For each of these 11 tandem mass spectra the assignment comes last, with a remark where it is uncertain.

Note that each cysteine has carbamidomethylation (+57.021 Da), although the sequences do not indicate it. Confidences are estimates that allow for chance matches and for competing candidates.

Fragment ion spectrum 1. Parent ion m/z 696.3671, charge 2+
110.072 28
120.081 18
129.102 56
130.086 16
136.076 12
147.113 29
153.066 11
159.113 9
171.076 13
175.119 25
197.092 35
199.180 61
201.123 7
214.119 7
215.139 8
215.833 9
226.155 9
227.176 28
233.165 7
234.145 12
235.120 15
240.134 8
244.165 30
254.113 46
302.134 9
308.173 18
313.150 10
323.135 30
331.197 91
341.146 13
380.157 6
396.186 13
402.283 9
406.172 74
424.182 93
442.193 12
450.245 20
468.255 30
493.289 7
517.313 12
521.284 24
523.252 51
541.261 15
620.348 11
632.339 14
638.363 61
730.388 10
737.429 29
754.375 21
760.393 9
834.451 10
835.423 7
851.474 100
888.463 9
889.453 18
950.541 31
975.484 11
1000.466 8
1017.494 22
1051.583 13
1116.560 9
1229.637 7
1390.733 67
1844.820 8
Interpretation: VN[Ammonia-loss]GSTVNVGIHPSK
Confidence: 0.65
Alternative assignments: nothing close
Measured neutral mass: 1390.720 Da
Peak annotations:
110.072: immonium H
129.102: y1-H2O
130.086: y1-NH3
147.113: y1
197.092: b2
201.123: int. TV
214.119: int. VN
234.145: y2
235.120: int. HP
254.113: b3
308.173: int. GIH
313.150: a4
323.135: b4-H2O
331.197: y3
341.146: b4
424.182: b5-H2O
442.193: b5
450.245: y4-H2O
468.255: y4
523.252: b6-H2O
541.261: b6
620.348: y6-H2O
638.363: y6
737.429: y7
754.375: b8
834.451: y8-NH3
851.474: y8
950.541: y9
1051.583: y10

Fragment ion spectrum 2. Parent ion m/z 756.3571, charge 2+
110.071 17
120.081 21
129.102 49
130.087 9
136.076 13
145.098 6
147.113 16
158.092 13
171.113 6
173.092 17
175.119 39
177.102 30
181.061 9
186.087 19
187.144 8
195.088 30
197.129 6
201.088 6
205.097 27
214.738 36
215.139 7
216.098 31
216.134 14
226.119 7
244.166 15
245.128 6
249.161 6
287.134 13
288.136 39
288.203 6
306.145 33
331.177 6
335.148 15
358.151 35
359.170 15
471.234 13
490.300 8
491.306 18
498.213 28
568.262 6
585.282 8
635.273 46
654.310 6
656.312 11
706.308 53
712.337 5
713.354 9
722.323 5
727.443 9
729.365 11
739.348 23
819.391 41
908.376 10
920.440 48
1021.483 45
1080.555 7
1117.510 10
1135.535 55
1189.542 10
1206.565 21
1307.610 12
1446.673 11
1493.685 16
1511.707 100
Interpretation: GFTANTTLAHYCR
Confidence: 0.99
Alternative assignments: nothing close
PTMs: only the fixed ones
Elemental formula: C65H98N20O20S
Error: +0.6 ppm
Measured neutral mass: 1510.700 Da
Cleavage: one end was not made by the enzyme
Peak annotations:
110.071: immonium H
120.081: immonium F
136.076: immonium Y
145.098: int. TA-CO
158.092: y1-NH3
173.092: int. TA
175.119: y1
177.102: a2
186.087: int. AN
187.144: int. TL-CO
197.129: int. TL-H2O
205.097: b2
215.139: int. TL
216.098: int. NT
287.134: int. TAN
288.136: b3-H2O
306.145: b3
335.148: y2
359.170: b4-H2O
498.213: y3
568.262: y9^2+
635.273: y4
654.310: y11^2+
706.308: y5
819.391: y6
920.440: y7
1021.483: y8
1117.510: y9-H2O
1135.535: y9
1189.542: y10-NH3
1206.565: y10
1307.610: y11
1511.707: precursor

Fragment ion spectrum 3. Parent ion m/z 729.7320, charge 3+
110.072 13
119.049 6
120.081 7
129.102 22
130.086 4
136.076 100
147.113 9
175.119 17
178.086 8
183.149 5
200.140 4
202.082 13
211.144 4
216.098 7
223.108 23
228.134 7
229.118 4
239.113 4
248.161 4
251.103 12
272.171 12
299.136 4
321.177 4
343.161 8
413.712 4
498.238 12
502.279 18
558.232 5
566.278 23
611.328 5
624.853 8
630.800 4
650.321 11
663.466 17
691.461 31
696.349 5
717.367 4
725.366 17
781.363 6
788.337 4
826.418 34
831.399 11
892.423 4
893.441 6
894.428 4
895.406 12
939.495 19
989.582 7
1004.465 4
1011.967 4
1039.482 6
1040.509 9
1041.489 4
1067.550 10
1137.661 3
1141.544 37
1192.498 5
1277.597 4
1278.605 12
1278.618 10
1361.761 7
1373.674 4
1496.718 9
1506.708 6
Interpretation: KRPVPIPGSGMQLTNIS[Formyl]HAR
Confidence: 0.40
Alternative assignments: nothing close
Measured neutral mass: 2186.174 Da
Peak annotations:
110.072: immonium H
175.119: y1
202.082: int. GSG
299.136: int. PGSG
343.161: int. NIS[Formyl]
413.712: y7^2+
498.238: y4
558.232: int. PGSGMQ
611.328: y5
624.853: b12^2+
663.466: a6
691.461: b6
725.366: y6
826.418: y7
939.495: y8
989.582: b10
1067.550: y9
1361.761: b13
1496.718: y14

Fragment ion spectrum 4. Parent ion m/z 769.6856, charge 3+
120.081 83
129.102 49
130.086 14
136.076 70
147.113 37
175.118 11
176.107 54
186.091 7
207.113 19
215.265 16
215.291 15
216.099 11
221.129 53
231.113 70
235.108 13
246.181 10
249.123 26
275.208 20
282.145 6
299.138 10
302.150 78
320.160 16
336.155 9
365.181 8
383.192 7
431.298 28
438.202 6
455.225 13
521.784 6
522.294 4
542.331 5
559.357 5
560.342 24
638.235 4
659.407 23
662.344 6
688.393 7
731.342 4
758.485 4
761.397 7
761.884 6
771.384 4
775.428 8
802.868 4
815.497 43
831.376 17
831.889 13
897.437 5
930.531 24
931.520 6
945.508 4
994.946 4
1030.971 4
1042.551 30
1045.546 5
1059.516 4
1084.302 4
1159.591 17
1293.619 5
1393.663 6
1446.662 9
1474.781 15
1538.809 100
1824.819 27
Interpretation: FTAYYGGTGS[Formyl]DGGDDGVVEGVKK
Confidence: 0.80
Alternative assignments: FTAYYGGT[Formyl]GSDGGDDGVVEGVKK (0.10)
Positional isomers that this scan does not fully resolve.
Measured neutral mass: 2306.035 Da
Peak annotations (first sequence):
120.081: immonium F
129.102: y1-H2O
130.086: y1-NH3
136.076: immonium Y
147.113: y1
207.113: int. AY-CO
216.099: int. GGT
221.129: a2
231.113: b2-H2O
235.108: int. AY
249.123: b2
275.208: y2
302.150: b3-H2O
320.160: b3
336.155: int. TAY
431.298: y4
542.331: y5-H2O
560.342: y5
659.407: y6
758.485: y7
802.868: y17^2+
815.497: y8
831.376: y18^2+
930.531: y9
1045.546: y10
1159.591: y12
1446.662: y15
1824.819: y19

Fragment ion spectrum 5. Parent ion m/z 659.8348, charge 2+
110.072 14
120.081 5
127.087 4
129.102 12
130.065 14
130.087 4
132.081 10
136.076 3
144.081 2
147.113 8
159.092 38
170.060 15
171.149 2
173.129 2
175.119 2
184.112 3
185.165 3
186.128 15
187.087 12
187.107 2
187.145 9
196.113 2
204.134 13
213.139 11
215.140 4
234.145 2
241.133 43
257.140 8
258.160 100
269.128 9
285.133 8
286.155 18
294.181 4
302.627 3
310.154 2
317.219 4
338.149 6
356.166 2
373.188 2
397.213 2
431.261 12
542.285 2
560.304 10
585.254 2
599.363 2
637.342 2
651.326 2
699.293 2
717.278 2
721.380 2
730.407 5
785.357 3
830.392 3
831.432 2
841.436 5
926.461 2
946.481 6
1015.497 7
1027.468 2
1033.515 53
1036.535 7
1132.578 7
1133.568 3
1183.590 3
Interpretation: WVSST[Formyl]GIENIGK
Confidence: 0.60
Alternative assignments: WVSS[Formyl]TGIENIGK (0.30)
Positional isomers that this scan does not fully resolve.
Measured neutral mass: 1317.655 Da
Peak annotations (first sequence):
129.102: y1-H2O
130.087: y1-NH3
147.113: y1
159.092: immonium W
187.107: y2-NH3
204.134: y2
258.160: a2
286.155: b2
317.219: y3
373.188: b3
431.261: y4
560.304: y5
651.326: precursor-NH3^2+
730.407: y7
841.436: y8-H2O
946.481: y9
1015.497: y10-H2O
1033.515: y10
1132.578: y11

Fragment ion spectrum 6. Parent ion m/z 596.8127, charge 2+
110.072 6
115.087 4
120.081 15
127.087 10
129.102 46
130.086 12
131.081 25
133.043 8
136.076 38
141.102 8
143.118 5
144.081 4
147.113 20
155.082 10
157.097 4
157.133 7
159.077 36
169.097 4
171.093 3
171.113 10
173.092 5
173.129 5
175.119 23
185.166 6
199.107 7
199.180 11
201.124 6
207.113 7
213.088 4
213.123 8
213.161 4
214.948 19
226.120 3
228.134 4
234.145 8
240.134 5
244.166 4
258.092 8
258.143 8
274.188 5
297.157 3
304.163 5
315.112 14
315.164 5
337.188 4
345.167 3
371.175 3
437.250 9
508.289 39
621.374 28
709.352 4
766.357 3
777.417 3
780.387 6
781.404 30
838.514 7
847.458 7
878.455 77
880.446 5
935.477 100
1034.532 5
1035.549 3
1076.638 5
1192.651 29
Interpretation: SAVGPCIAYVR
Confidence: 0.99
Alternative assignments: nothing close
PTMs: only the fixed ones
Elemental formula: C52H85N15O15S
Error: +3.2 ppm
Measured neutral mass: 1191.611 Da
Cleavage: one end was not made by the enzyme
Peak annotations:
127.087: int. GP-CO
129.102: int. VG-CO
131.081: a2
133.043: immonium C(cam)
136.076: immonium Y
143.118: int. AV-CO
155.082: int. GP
157.097: int. VG
159.077: b2
171.113: int. AV
175.119: y1
228.134: int. AVG
240.134: b3-H2O
258.092: int. PC
258.143: b3
274.188: y2
297.157: b4-H2O
315.112: int. GPC
315.164: b4
371.175: int. PCI
437.250: y3
508.289: y4
621.374: y5
781.404: y6
878.455: y7
935.477: y8
1034.532: y9

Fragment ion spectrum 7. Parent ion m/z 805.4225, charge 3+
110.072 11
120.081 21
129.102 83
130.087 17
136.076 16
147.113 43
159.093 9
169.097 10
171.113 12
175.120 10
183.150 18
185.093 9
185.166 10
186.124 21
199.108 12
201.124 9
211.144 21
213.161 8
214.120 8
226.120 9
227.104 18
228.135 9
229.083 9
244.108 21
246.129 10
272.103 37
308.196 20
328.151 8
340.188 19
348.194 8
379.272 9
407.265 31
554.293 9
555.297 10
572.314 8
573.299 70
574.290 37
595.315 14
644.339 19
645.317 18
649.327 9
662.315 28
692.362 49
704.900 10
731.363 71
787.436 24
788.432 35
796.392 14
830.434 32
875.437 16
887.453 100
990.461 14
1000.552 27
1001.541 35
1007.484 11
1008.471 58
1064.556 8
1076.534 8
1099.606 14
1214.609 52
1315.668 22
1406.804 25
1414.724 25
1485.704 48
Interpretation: SKYN[Deamidated]QGSEIPPLVIGVSAPQGSGK
Confidence: 0.45
Alternative assignments: SKYNQ[Deamidated]GSEIPPLVIGVSAPQGSGK (0.40)
Positional isomers that this scan does not fully resolve.
Measured neutral mass: 2413.246 Da
Peak annotations (first sequence):
129.102: y1-H2O
130.087: y1-NH3
136.076: immonium Y
147.113: y1
169.097: int. AP
171.113: int. IG
183.150: int. IP-CO
185.166: int. LV-CO
186.124: y2-H2O
199.108: b2-NH3
211.144: int. IP
213.161: int. LV
226.120: int. PQ
308.196: int. IPP
340.188: int. EIP
348.194: y4
407.265: int. PPLV
555.297: y6-H2O
573.299: y6
644.339: y7
649.327: b12-H2O^2+
731.363: y8
830.434: y9
887.453: y10
990.461: b9-H2O
1000.552: y11
1008.471: b9
1099.606: y12
1315.668: b12
1406.804: y15
1414.724: b13

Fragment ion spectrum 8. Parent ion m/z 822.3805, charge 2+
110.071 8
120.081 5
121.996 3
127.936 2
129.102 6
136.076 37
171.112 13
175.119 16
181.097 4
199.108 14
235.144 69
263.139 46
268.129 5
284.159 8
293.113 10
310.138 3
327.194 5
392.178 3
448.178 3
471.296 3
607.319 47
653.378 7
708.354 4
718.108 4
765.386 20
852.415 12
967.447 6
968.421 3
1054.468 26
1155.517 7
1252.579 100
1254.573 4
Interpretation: VYEPTSS[Formyl]SGTPSTFR
Confidence: 0.85
Alternative assignments: nothing close
PTMs: formylation on S7
Elemental formula: C71H106N18O27
Error: -0.6 ppm
Measured neutral mass: 1642.746 Da
Peak annotations:
120.081: immonium F
136.076: immonium Y
171.112: int. PT-CO
175.119: y1
181.097: int. PT-H2O
199.108: int. PT
235.144: a2
263.139: b2
293.113: int. YE
392.178: b3
607.319: y5
708.354: y6
765.386: y7
852.415: y8
967.447: y9
1054.468: y10
1155.517: y11
1252.579: y12

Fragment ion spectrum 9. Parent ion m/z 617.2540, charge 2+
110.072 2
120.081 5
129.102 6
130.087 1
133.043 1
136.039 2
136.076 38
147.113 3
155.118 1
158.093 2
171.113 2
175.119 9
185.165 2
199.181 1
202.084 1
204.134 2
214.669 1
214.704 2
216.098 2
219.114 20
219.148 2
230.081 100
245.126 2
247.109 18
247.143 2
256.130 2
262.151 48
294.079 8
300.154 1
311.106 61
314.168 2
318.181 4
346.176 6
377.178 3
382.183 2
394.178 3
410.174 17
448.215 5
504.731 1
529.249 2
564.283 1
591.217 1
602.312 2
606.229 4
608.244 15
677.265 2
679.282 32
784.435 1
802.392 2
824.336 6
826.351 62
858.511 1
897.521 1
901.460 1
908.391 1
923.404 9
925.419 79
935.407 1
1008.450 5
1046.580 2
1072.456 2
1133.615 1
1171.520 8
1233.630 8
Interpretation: YM[Oxidation]VFACS[Dehydrated]DSR
Confidence: 0.85
Alternative assignments: YM[Oxidation]VFACSD[Dehydrated]SR (0.05)
Positional isomers that this scan does not fully resolve.
PTMs: oxidation on M2 and dehydration on S7
Elemental formula: C52H76N14O17S2
Error: -1.6 ppm
Measured neutral mass: 1232.493 Da
Peak annotations (first sequence):
120.081: immonium F
133.043: immonium C(cam)
136.076: immonium Y
158.093: y1-NH3
175.119: y1
245.126: y2-NH3
247.109: b2-CH4SO
262.151: y2
311.106: b2
318.181: int. VFA
346.176: b3-CH4SO
377.178: y3
382.183: a3
394.178: int. M[Oxidation]VF
410.174: b3
564.283: b5-CH4SO
606.229: y5
608.244: precursor-H2O^2+
677.265: y6
824.336: y7
923.404: y8

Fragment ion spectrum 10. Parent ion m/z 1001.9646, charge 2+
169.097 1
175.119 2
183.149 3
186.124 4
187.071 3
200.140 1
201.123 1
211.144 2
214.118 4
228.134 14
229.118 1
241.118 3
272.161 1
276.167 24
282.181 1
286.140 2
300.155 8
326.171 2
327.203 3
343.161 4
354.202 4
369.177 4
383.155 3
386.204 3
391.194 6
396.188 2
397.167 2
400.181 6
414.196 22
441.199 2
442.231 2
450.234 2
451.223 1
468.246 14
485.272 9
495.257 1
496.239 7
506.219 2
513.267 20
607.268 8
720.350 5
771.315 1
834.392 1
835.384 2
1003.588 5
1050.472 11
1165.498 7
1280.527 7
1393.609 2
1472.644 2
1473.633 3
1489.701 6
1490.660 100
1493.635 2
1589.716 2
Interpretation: ADLNVPLDDSQN[Deamidated]ITDDTR
Confidence: 0.60
Alternative assignments: ADLNVPLDDSQ[Deamidated]NITDDTR (0.40)
Positional isomers that this scan does not fully resolve.
Measured neutral mass: 2001.915 Da
Peak annotations (first sequence):
175.119: y1
183.149: int. PL-CO
186.124: int. NV-CO
187.071: b2
200.140: int. LN-CO
201.123: int. DL-CO
211.144: int. PL
214.118: int. NV
228.134: int. LN
229.118: int. DL
272.161: a3
276.167: y2
300.155: b3
326.171: int. PLD
327.203: int. LNV
343.161: int. DLN
386.204: a4
391.194: y3
396.188: b4-H2O
414.196: b4
441.199: int. PLDD
442.231: int. DLNV
485.272: a5
495.257: b5-H2O
496.239: b5-NH3
506.219: y4
513.267: b5
607.268: y5
720.350: y6
835.384: y7
1050.472: y9
1165.498: y10
1280.527: y11
1393.609: y12
1472.644: y13-H2O
1473.633: y13-NH3
1490.660: y13
1589.716: y14

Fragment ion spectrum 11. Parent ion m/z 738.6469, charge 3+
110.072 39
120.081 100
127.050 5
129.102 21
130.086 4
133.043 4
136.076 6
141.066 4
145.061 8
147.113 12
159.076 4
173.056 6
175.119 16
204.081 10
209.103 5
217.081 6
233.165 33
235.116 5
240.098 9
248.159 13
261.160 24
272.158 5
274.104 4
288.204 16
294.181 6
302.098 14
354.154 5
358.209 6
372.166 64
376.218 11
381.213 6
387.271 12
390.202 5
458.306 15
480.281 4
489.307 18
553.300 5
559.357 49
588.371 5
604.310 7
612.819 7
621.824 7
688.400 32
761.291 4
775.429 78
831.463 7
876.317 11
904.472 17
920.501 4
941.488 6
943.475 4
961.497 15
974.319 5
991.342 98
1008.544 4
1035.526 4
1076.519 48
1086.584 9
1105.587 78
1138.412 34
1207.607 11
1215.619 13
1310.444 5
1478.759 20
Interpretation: CAERDEDDFN[Deamidated]GESETAVLR
Confidence: 0.99
Alternative assignments: nothing close
PTMs: deamidation on N10
Elemental formula: C88H136N26O39S
Error: +0.5 ppm
Measured neutral mass: 2212.919 Da
Peak annotations:
120.081: immonium F
133.043: a1
145.061: int. N[Deamidated]G-CO
173.056: int. N[Deamidated]G
175.119: y1
204.081: a2
217.081: int. ES
272.158: int. TAV
274.104: int. GES
288.204: y2
302.098: int. N[Deamidated]GE
387.271: y3
458.306: y4
559.357: y5
688.400: y6
761.291: b6
775.429: y7
876.317: b7
904.472: y8
943.475: y9-H2O
961.497: y9
974.319: b8-NH3
991.342: b8
1076.519: y10
1138.412: b9

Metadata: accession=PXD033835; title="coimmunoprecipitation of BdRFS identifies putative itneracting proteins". Origin (species): Brachypodium distachyon. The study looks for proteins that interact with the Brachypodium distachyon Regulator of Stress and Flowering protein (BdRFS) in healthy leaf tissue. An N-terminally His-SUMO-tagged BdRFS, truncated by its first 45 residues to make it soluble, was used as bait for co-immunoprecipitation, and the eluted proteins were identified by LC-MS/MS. Proteolytic enzyme: trypsin. Spectra from Q Exactive HF. Processing: isotope clusters collapsed and converted to charge 1; other peaks left as measured.